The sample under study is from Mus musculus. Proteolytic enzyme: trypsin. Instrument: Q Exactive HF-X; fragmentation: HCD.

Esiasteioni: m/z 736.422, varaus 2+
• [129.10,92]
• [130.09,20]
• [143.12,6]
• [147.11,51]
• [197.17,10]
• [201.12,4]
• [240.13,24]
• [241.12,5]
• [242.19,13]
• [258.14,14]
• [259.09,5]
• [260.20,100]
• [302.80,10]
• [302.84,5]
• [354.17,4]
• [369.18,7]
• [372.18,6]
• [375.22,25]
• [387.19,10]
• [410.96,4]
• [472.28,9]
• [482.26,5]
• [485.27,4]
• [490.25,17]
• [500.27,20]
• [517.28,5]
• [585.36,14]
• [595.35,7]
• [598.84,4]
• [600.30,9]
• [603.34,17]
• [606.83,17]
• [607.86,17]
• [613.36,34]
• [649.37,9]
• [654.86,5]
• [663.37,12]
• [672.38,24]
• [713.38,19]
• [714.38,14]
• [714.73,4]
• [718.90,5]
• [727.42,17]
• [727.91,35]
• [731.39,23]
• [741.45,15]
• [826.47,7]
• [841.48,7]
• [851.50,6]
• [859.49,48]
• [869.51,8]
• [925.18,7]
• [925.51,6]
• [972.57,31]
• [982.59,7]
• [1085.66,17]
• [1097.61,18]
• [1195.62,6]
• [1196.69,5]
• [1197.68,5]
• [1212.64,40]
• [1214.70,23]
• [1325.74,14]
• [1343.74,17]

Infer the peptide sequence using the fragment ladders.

A neutral mass of 1470.829 Da follows from the precursor at m/z 736.422 with charge 2+.

y ladder (C-terminus first), start = water + proton (19.018):
y1 147.11: +128.09 = K
y2 260.20: +113.09 = L/I
y3 375.22: +115.02 = D
y4 490.25: +115.03 = D
y5 603.34: +113.09 = L/I
y6 731.39: +128.05 = Q
y7 859.49: +128.10 = K
y8 972.57: +113.08 = L/I
y9 1085.66: +113.09 = L/I
y10 1214.70: +129.04 = E
y11 1343.74: +129.04 = E
Remaining mass between the last y ion and MH+: 128.10 = K

From the N-terminus, the b series, with one proton (1.007) as its origin:
b2 258.14: +257.13 = maybe A + W, or E + K, or R + T; order not shown
b3 387.19: +129.05 = E
b4 500.27: +113.08 = L/I
b5 613.36: +113.09 = L/I
b6 741.45: +128.09 = K
b7 869.51: +128.06 = Q
b8 982.59: +113.08 = L/I
b9 1097.61: +115.02 = D
b10 1212.64: +115.03 = D
b11 1325.74: +113.10 = L/I
From the last b ion to the whole peptide (MH+, less water): 128.09 = K

KEELLKQLDDLK, calculated mass 1470.829 Da, is the peptide that was matched. Telling L from I takes more than these masses.

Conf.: confident, 99%
Ion assignments:
129.10: y(1)-H2O
130.09: y(1)-NH3
147.11: y(1)
240.13: b(2)-H2O
241.12: b(2)-NH3
242.19: y(2)-H2O
258.14: b(2)
259.09: internal-EE
260.20: y(2)
369.18: b(3)-H2O
372.18: internal-EEL
375.22: y(3)
387.19: b(3)
472.28: a(4)
482.26: b(4)-H2O
485.27: internal-KQLD
490.25: y(4)
500.27: b(4)
585.36: a(5)
595.35: b(5)-H2O
598.84: y(10)-H2O^2+
603.34: y(5)
606.83: b(10)^2+
607.86: y(10)^2+
613.36: b(5)
654.86: b(11)-NH3^2+
663.37: b(11)^2+
672.38: y(11)^2+
713.38: y(6)-H2O
714.38: y(6)-NH3
727.42: precursor-H2O^2+
727.91: precursor-NH3^2+
731.39: y(6)
741.45: b(6)
841.48: y(7)-H2O
851.50: b(7)-H2O
859.49: y(7)
869.51: b(7)
972.57: y(8)
982.59: b(8)
1085.66: y(9)
1097.61: b(9)
1195.62: b(10)-NH3
1196.69: y(10)-H2O
1197.68: y(10)-NH3
1212.64: b(10)
1214.70: y(10)
1325.74: b(11)
1343.74: y(11)